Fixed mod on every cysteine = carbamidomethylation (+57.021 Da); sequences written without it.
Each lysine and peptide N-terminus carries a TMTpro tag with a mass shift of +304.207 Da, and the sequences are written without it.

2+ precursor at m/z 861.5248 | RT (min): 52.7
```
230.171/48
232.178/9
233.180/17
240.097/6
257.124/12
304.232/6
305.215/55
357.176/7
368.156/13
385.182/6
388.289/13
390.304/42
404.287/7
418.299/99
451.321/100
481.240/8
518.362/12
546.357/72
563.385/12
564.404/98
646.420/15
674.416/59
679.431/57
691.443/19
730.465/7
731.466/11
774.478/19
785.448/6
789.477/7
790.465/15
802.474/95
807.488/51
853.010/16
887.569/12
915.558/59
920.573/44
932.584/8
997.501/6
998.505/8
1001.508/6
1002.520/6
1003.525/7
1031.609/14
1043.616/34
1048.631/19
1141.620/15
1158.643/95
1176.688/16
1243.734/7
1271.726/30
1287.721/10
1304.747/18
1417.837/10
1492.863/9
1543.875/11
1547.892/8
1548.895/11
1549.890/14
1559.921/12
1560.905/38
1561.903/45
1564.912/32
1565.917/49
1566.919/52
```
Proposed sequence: LQQQLQDIK
Reliability: 99%
Other possibilities: none in contention
Elemental formula: C64[13C]14H134N16[15N]4O22
Share of listed intensity explained: 70%
Backbone bonds with an ion: 8 of 8
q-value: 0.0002
Protein match: E3 ubiquitin-protein ligase MIB1 (MIB1, Q86YT6)
Protein positions: 950-958
Precursor neutral mass: 1721.035 Da
Explained peaks: int. QQ (257.124), cleaved tag (305.215), int. LQD (357.176), int. QQQ (385.182), a1+ (390.304), b1+ (418.299), y1+ (451.321), a2+ (518.362), b2+ (546.357), y2+ (564.404), a3+ (646.420), b3+ (674.416), y3+ (679.431), a4+ (774.478), b4-NH3+ (785.448), y4-H2O+ (789.477), y4-NH3+ (790.465), b4+ (802.474), y4+ (807.488), p-NH3++ (853.010), a5+ (887.569), b5+ (915.558), y5+ (920.573), y6-NH3+ (1031.609), b6+ (1043.616), y6+ (1048.631), b7-NH3+ (1141.620), b7+ (1158.643), y7+ (1176.688), a8+ (1243.734), b8+ (1271.726), y8-NH3+ (1287.721), y8+ (1304.747)

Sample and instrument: The analysed material came from Homo sapiens. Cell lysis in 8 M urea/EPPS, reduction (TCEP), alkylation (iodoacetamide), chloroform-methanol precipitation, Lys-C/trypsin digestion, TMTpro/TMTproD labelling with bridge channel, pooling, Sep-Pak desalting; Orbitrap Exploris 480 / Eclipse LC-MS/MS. Experimental condition: material: cells. Proteins were subjected to digestion with trypsin. Fragmented using HCD.